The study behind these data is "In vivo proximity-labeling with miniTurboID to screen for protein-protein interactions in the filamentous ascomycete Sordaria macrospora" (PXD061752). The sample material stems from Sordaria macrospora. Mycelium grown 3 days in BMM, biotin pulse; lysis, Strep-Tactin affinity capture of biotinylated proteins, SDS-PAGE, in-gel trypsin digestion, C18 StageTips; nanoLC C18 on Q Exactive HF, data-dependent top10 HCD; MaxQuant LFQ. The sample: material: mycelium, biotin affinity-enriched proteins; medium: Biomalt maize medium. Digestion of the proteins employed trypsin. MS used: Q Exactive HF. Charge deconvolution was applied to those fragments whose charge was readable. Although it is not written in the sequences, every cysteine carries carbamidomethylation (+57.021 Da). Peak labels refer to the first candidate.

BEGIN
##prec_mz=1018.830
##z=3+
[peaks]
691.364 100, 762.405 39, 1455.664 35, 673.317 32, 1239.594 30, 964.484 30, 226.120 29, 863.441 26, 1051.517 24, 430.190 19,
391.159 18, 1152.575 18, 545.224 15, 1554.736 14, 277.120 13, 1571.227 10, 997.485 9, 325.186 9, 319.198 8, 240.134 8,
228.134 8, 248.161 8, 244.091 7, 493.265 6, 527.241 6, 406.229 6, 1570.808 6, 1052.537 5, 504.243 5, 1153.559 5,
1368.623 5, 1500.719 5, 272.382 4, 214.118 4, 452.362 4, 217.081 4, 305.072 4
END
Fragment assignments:
- 691.364: y7
- 762.405: y8
- 1455.664: y15
- 673.317: b6
- 1239.594: y13
- 964.484: y10
- 863.441: y9
- 1051.517: y11
- 430.190: b4
- 391.159: int. FEN
- 1152.575: y12
- 545.224: b5
- 1554.736: y16
- 997.485: b9
- 325.186: int. PQV
- 319.198: y3
- 240.134: b2-H2O
- 228.134: int. QV
- 248.161: y2
- 244.091: int. EN
- 493.265: y5
- 406.229: y4
- 504.243: int. QVFE
- 1368.623: y14
- 1500.719: b13
- 217.081: int. SE
Best match: KEGDDKPQVFENIVSESTSTTAPTSSATK
Confidence: 99%
Next best: nothing close
Modifications: none
Elemental formula: C128H208N34O52
Explained intensity: 85%
Species: Sordaria macrospora
Precursor neutral mass: 3053.468 Da